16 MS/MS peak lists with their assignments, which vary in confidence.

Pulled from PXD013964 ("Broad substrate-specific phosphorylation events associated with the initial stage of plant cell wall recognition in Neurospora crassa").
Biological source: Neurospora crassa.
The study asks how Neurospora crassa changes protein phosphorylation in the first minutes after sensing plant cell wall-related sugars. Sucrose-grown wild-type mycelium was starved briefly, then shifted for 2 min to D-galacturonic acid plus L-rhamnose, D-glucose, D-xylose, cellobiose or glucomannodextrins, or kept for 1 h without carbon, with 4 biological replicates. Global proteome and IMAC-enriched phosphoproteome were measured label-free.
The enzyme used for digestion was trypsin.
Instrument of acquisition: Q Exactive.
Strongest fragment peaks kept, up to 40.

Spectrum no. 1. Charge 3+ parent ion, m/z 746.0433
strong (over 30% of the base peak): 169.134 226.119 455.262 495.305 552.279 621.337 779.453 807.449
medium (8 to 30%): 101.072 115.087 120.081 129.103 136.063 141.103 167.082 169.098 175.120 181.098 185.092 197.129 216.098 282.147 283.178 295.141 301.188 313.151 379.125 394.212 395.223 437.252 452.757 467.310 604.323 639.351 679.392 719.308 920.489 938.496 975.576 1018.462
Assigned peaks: y3 +PGK = 301.188, y5 +PG = 455.262, y7 +PS[+79.9663] = 719.308, y10 +PTT = 1018.462, b5 = 495.305, b7 +PS = 679.392, b8 +Q = 807.449, b9²⁺ +P = 452.757, y1-H2O = 129.103, y3-H2O = 283.178, y7-H3PO4 = 621.337, y10-H3PO4 = 920.489, b8-H2O²⁺ = 395.223, a5 = 467.310, a8 = 779.453, internal PSQ-H2O = 295.141, internal PSQ = 313.151, imm. Q = 101.072
Leading candidate: GRLPAPSQPVSQPTTPS[+79.9663]PGPGK, 0.75; else GRLPAPSQPVSQPTT[+79.9663]PSPGPGK, 0.10
The peaks do not settle the modification site.

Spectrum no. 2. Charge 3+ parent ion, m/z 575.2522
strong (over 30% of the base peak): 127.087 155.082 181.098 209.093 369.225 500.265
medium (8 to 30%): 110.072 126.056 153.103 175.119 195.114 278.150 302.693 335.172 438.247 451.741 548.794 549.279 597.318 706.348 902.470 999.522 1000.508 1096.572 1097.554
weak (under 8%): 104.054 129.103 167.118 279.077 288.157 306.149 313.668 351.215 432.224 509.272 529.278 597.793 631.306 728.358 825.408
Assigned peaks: y1 +R = 175.119, y3 +PP = 369.225, b2 +GP = 155.082, y3-H2O = 351.215, y4-H3PO4 = 438.247, y5-H3PO4²⁺ = 288.157, y6-H3PO4 = 706.348, y8-H3PO4 = 902.470, y8-H3PO4²⁺ = 451.741, y9-H3PO4 = 999.522, y9-H3PO4²⁺ = 500.265, y10-H3PO4 = 1096.572, y10-H3PO4²⁺ = 548.794, y11-H3PO4²⁺ = 597.318, b4-H3PO4 = 335.172, b5-H3PO4 = 432.224, b6-H3PO4 = 529.278, a2 = 127.087, internal PP-CO = 167.118, internal PP = 195.114, imm. M = 104.054, imm. H = 110.072
Leading candidate: GPPT[+79.9663]PPPPVMHS[+79.9663]PPR, 0.99

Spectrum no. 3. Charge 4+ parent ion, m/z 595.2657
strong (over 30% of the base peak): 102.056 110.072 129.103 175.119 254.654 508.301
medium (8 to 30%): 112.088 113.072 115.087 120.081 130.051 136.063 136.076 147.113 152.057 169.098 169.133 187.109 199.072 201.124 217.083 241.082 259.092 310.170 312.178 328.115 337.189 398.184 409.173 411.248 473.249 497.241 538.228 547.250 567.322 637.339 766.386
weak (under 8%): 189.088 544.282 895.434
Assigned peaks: y1 +R = 175.119, y2 +H = 312.178, y3 +V = 411.248, y4 +P = 508.301, y4²⁺ = 254.654, y5 +E = 637.339, y6 +E = 766.386, y7 +E = 895.434, b2²⁺ +KK = 129.103, b13³⁺ = 538.228, y5-H2O²⁺ = 310.170, y9-H3PO4²⁺ = 547.250, internal ES-CO = 189.088, internal ES-H2O = 199.072, internal ES = 217.083, internal EE-H2O = 241.082, internal EE = 259.092, imm. E = 102.056, imm. H = 110.072, imm. R-NH3 = 112.088
Leading candidate: KKVEEESEEVS[+79.9663]EEEEPVHR, 0.90; else KKVEEES[+79.9663]EEVSEEEEPVHR, 0.05
The peaks do not settle the modification site.

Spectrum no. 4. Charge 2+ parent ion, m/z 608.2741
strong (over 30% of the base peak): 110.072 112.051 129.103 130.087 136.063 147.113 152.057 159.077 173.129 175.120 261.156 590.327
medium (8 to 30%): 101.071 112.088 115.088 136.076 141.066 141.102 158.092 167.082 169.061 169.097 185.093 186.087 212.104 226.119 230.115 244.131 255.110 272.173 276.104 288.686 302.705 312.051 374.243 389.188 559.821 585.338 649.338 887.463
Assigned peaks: y1 +K = 147.113, y2 +N = 261.156, y3 +L = 374.243, y5 +M[+15.9949]Q = 649.338, b2 +AN = 186.087, y1-H2O = 129.103, y1-NH3 = 130.087, y2-NH3 = 244.131, y5-CH4SO = 585.338, b2-NH3 = 169.061, b3-H3PO4 = 255.110, a2 = 158.092, internal IM[+15.9949]Q = 389.188, imm. Q = 101.071
Leading candidate: ANS[+79.9663]TIM[+15.9949]QLNK, 0.80; else ANST[+79.9663]IM[+15.9949]QLNK, 0.20
The peaks do not settle the modification site.

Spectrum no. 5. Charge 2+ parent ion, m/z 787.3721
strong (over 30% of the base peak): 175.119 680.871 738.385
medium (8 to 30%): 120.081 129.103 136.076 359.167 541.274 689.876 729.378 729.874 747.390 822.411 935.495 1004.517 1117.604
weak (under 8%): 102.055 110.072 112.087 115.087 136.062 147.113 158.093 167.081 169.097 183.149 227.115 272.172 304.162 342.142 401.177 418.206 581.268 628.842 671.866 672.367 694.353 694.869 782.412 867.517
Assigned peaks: y1 +R = 175.119, y2 +E = 304.162, y3 +N = 418.206, y4 +Y = 581.268, y5 +I = 694.353, y6 +Q = 822.411, y7 +I = 935.495, b3 +DSR = 359.167, y1-NH3 = 158.093, y3-NH3 = 401.177, y8-H3PO4 = 1004.517, y9-H3PO4 = 1117.604, y11-H3PO4²⁺ = 680.871, b3-NH3 = 342.142, b5-H3PO4 = 541.274, b7-H3PO4 = 782.412, precursor-H3PO4²⁺ = 738.385, imm. E = 102.055, imm. R-NH3 = 112.087, imm. Y = 136.076
Leading candidate: DSRLS[+79.9663]IQIYNER, 0.99

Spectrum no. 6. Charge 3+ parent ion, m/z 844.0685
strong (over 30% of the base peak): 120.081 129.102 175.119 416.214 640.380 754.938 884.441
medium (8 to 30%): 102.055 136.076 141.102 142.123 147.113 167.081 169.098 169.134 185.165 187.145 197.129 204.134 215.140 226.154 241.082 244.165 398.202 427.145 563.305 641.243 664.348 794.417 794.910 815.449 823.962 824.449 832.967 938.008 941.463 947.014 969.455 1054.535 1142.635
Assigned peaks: y1 +R = 175.119, y6 = 640.380, y11 = 1142.635, y14²⁺ +PIR = 754.938, b2 +LT = 215.140, y11-NH3²⁺ = 563.305, y16-H3PO4²⁺ = 832.967, y18-H3PO4²⁺ = 947.014, b2-H2O = 197.129, a2 = 187.145, a3 = 244.165, imm. Y = 136.076
Leading candidate: LTGTS[+79.9663]PMSS[+79.9663]PIRPGYGKPSPLAR, 0.65; else LTGTS[+79.9663]PMS[+79.9663]SPIRPGYGKPSPLAR, 0.10; else LTGT[+79.9663]SPMSS[+79.9663]PIRPGYGKPSPLAR, 0.05
The peaks do not settle the modification site.

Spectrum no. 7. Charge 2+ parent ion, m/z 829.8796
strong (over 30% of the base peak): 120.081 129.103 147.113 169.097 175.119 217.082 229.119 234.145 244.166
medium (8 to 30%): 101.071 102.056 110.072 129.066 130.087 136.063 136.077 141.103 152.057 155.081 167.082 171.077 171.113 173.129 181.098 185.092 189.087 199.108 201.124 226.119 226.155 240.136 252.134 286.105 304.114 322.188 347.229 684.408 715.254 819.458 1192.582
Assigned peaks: y1 +K = 147.113, y2 +S = 234.145, y3 +I = 347.229, b2 +LD = 229.119, y1-H2O = 129.103, y1-NH3 = 130.087, a2 = 201.124, imm. E = 102.056, imm. F = 120.081
Leading candidate: LDAPS[+79.9663]EFEETIISK, 0.85

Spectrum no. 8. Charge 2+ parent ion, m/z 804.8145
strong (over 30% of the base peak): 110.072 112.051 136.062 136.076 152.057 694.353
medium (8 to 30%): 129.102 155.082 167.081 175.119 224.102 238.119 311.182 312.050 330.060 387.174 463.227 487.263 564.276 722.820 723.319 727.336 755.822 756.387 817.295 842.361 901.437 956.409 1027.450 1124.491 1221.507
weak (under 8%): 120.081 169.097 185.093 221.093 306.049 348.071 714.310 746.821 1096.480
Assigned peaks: y1 +R = 175.119, y5 = 463.227, y6 +T = 564.276, y7 +Y = 727.336, y8 +D = 842.361, y9 +N = 956.409, y10 +A = 1027.450, y11 +P = 1124.491, b2 +YG = 221.093, imm. Y = 136.076
Leading candidate: YGPS[+79.9663]PANDYTSGSGR, 0.90

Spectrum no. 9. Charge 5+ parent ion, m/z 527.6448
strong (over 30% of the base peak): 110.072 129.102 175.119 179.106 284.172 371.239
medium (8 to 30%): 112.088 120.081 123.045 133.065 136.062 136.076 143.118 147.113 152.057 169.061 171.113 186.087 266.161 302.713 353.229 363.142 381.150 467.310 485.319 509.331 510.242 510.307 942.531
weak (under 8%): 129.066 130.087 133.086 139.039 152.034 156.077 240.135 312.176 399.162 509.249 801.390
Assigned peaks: y1 +R = 175.119, y2 +H = 312.176, y6 = 801.390, b2 +GQ = 186.087, b2-NH3 = 169.061, imm. H = 110.072, imm. R-NH3 = 112.088, imm. F = 120.081
Leading candidate: GQAVFSAHEAQS[+79.9663]PTGSVVSHQHHR, 0.40; else GQAVFSAHEAQSPTGS[+79.9663]VVSHQHHR, 0.10; else GQAVFS[+79.9663]AHEAQSPTGSVVSHQHHR, 0.05; else GQAVFSAHEAQSPT[+79.9663]GSVVSHQHHR, 0.05
The peaks do not settle the modification site.

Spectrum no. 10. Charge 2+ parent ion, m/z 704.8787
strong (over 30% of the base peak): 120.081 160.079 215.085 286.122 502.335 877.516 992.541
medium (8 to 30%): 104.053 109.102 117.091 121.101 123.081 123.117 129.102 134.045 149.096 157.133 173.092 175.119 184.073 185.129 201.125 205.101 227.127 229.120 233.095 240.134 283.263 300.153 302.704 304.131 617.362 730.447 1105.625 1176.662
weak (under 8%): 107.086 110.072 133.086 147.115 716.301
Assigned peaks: y1 +R = 175.119, y4 +TLI = 502.335, y5 +D = 617.362, y6 +I = 730.447, y7 +F = 877.516, y8 +D = 992.541, y9 +L = 1105.625, y10 +A = 1176.662, b2 +MT = 233.095, b3 +A = 304.131, b2-H2O = 215.085, b3-H2O = 286.122, a2 = 205.101, internal AL-CO = 157.133, internal TA = 173.092, internal AL = 185.129, internal LD-CO = 201.125, internal LD = 229.120, internal ALD = 300.153, imm. M = 104.053, imm. F = 120.081
Leading candidate: MTALDFIDTLIR, 0.99

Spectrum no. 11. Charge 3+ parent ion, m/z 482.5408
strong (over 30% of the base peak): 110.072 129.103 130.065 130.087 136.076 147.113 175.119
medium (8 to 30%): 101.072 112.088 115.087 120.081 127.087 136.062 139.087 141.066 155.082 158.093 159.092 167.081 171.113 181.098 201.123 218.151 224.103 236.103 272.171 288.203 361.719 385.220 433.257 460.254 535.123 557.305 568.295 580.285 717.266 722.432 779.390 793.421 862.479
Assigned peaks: y1 +R = 175.119, y5 = 568.295, y7 +PN = 779.390, a2 = 158.093, imm. Q = 101.072, imm. H = 110.072, imm. R-NH3 = 112.088, imm. W = 159.092
Leading candidate: NAQWS[+79.9663]PNAHNAR, 0.90

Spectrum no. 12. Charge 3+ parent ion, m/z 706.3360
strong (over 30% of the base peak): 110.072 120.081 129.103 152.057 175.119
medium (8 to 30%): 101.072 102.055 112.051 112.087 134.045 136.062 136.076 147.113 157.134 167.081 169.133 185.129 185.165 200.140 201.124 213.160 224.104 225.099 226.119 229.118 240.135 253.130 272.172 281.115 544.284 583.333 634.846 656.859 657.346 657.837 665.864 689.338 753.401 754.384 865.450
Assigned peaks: y1 +R = 175.119, y6 = 753.401, y11²⁺ = 665.864, b2 +HS = 225.099, y11-NH3²⁺ = 657.346, b7-H3PO4 = 689.338, imm. Q = 101.072, imm. H = 110.072, imm. R-NH3 = 112.087
Leading candidate: HSAS[+79.9663]PQVHQAQLPQQPQR, 0.55

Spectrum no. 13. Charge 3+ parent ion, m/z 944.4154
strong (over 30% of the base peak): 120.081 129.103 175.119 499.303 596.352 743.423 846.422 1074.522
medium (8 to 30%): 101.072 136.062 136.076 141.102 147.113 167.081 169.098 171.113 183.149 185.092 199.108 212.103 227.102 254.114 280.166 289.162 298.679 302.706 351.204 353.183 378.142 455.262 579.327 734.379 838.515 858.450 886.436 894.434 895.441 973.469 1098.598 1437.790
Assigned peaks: y1 +R = 175.119, y2 +N = 289.162, y4 +PL = 499.303, y5 +P = 596.352, y5²⁺ = 298.679, y6 +F = 743.423, y7 +D = 858.450, y8 +D = 973.469, y9 +T = 1074.522, y5-NH3 = 579.327, internal PS-H2O = 167.081, internal PS = 185.092, internal FPPL = 455.262, imm. Q = 101.072, imm. F = 120.081
Leading candidate: FGNQGNSGQTSQT[+79.9663]PSSVTDDFPPLNR, 0.40; else FGNQGNSGQTSQTPSS[+79.9663]VTDDFPPLNR, 0.20; else FGNQGNSGQTSQTPS[+79.9663]SVTDDFPPLNR, 0.15; else FGNQGNS[+79.9663]GQTSQTPSSVTDDFPPLNR, 0.05
The peaks do not settle the modification site.

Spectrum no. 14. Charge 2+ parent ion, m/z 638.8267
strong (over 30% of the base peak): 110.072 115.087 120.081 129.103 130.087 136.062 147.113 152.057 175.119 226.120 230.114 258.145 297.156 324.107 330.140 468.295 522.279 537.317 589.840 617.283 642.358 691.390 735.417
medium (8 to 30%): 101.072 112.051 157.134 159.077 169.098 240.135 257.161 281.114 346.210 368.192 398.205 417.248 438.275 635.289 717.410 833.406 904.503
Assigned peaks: y1 +K = 147.113, y3 +AQ = 346.210, y4 +A = 417.248, y6 +PQ = 642.358, b2 +RS[+79.9663] = 324.107, b5 +PTI = 635.289, y1-H2O = 129.103, y1-NH3 = 130.087, y2-H2O = 257.161, y2-NH3 = 258.145, b5-H3PO4 = 537.317, b5-H2O = 617.283, b9-H3PO4 = 904.503, precursor-H3PO4²⁺ = 589.840, internal PQA = 297.156, internal PQAA = 368.192, imm. Q = 101.072
Leading candidate: RS[+79.9663]PTIPQAAQK, 0.95; else RSPT[+79.9663]IPQAAQK, 0.05
The peaks do not settle the modification site.

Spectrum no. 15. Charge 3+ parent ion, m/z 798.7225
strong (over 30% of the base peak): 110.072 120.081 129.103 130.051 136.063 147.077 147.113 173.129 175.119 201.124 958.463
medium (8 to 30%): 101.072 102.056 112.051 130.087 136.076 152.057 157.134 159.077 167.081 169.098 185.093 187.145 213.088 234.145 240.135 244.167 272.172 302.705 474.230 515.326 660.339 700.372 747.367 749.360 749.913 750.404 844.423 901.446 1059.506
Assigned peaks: y1 +R = 175.119, y4 +SPD = 474.230, y6 +SV = 660.339, y7 +S = 747.367, y8 +P = 844.423, y9 +G = 901.446, y10 +G = 958.463, y11 +T = 1059.506, a2 = 187.145, imm. Q = 101.072, imm. E = 102.056
Leading candidate: TLKES[+79.9663]PIISSAQTGGPSSVSPDR, 0.60; else T[+79.9663]LKESPIISSAQTGGPSSVSPDR, 0.15; else TLKESPIIS[+79.9663]SAQTGGPSSVSPDR, 0.05; else TLKESPIISS[+79.9663]AQTGGPSSVSPDR, 0.05
The peaks do not settle the modification site.

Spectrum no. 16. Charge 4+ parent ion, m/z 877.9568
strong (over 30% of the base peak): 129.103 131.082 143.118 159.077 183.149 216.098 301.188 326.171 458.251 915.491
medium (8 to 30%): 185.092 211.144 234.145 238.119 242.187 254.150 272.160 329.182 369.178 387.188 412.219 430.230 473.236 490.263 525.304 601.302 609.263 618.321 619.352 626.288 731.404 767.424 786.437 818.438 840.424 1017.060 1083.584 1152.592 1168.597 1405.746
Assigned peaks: y2 +SK = 234.145, y4 +QQ = 490.263, y5 +Q = 618.321, y6 +I = 731.404, y7 +S = 818.438, y8 +P = 915.491, y8²⁺ = 458.251, y10 +PA = 1083.584, b2 +SA = 159.077, b3 +G = 216.098, b4 +I = 329.182, b5 +T = 430.230, b8 +IKD = 786.437, b12 = 1168.597, y1-H2O = 129.103, y4-NH3 = 473.236, y11-H3PO4 = 1152.592, y14-H3PO4 = 1405.746, y15-H3PO4²⁺ = 767.424, y20-H3PO4²⁺ = 1017.060, b5-H2O = 412.219, b6-H2O = 525.304, a2 = 131.082, a4 = 301.188, internal PL-CO = 183.149, internal PS = 185.092, internal PL = 211.144, internal IK = 242.187, internal GPV = 254.150, internal GIT = 272.160, internal PLD = 326.171, internal DLSA = 387.188
Leading candidate: SAGITIKDPNGNPLDLSAIKGPVS[+79.9663]PAPSIQQQSK, 0.99